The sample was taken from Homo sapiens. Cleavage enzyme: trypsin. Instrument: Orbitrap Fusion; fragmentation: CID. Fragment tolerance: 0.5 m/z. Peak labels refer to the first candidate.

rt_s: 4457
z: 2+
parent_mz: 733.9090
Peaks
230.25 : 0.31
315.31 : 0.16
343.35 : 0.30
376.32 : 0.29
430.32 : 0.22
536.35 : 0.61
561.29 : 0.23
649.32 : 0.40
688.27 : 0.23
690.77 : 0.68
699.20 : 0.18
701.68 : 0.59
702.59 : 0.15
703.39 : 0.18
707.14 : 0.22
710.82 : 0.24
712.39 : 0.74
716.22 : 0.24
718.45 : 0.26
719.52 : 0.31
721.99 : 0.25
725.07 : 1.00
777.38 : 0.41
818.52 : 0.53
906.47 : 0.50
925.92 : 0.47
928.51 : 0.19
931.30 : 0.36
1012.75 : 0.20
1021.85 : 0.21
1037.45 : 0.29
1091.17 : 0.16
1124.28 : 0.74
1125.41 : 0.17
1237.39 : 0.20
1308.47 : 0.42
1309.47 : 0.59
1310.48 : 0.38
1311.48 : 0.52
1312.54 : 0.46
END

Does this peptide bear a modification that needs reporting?
Yes, report a TMT 6/10/11-plex tag on the N-terminus, carbamidomethylation on C7 and a TMT 6/10/11-plex tag on K8.

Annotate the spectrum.
376.32 y1; 536.35 y2; 649.32 y3; 777.38 y4; 906.47 y5; 1037.45 y6; 1124.28 y7; 343.35 b1; 430.32 b2; 561.29 b3; 818.52 b5; 931.30 b6; 315.31 a1; 725.07 precursor-H2O++; 1125.41 y7 iso1

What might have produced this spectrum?
1. (+229.16)-LSMEQIC(+57.02)K(+229.16) (prob. 0.99)

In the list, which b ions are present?
b1, b2, b3, b5 and b6.